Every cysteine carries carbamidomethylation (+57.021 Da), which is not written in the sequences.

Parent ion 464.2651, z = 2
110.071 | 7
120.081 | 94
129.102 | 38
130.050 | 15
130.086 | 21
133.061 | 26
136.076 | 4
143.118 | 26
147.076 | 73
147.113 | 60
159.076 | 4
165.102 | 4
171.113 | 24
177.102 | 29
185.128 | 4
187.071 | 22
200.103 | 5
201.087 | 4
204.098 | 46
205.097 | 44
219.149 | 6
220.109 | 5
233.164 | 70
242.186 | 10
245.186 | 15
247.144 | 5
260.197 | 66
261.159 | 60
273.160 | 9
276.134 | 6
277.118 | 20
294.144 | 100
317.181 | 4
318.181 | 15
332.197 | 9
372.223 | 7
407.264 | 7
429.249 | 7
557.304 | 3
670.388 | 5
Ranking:
1. TGVINAPQK (moderate)
Measured neutral mass: 926.516 Da
Interpreted peaks: 129.102 is y1-H2O, 130.086 is y1-NH3, 147.113 is y1, 159.076 is b2, 372.223 is y3, 557.304 is y5, 670.388 is y6

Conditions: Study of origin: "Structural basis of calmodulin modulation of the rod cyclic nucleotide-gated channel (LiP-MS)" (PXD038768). Source organism: Bos taurus. Sample conditions: material: rod outer segment membranes. Digestion protease: trypsin. Peptides were fragmented with HCD and the spectra were recorded on Orbitrap Exploris 480.